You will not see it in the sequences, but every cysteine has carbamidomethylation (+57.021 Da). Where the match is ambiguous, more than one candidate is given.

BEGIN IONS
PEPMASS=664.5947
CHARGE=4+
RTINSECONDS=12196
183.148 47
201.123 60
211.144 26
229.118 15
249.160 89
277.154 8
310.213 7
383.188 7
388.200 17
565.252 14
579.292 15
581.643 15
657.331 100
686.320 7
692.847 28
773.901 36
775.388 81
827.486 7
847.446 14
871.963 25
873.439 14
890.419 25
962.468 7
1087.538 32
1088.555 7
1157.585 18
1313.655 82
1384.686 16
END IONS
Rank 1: LYADKGWQPIVAPEMEFYLTKR
Probability: 60%
Competing matches: none of these, probability 40%
Measured neutral mass: 2654.350 Da
Peak identities:
m/z 183.148: internal-PI-CO
m/z 211.144: internal-PI
m/z 249.160: a2
m/z 277.154: b2
m/z 310.213: internal-PIV
m/z 657.331: y10++
m/z 692.847: y11++
m/z 827.486: y6
m/z 847.446: y14++
m/z 962.468: b8
m/z 1088.555: y18-NH3++
m/z 1313.655: y10
m/z 1384.686: y11

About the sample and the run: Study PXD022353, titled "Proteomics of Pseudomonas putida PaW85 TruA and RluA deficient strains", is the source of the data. The sample was obtained from Pseudomonas putida KT2440. Sample conditions: strain: PaW85 (KT2440 isogenic); material: whole cells; genotype: rluA deletion; medium: M9 glucose + casamino acids; time: mid-log phase. Digest: trypsin. Analysis was carried out on LTQ Orbitrap XL.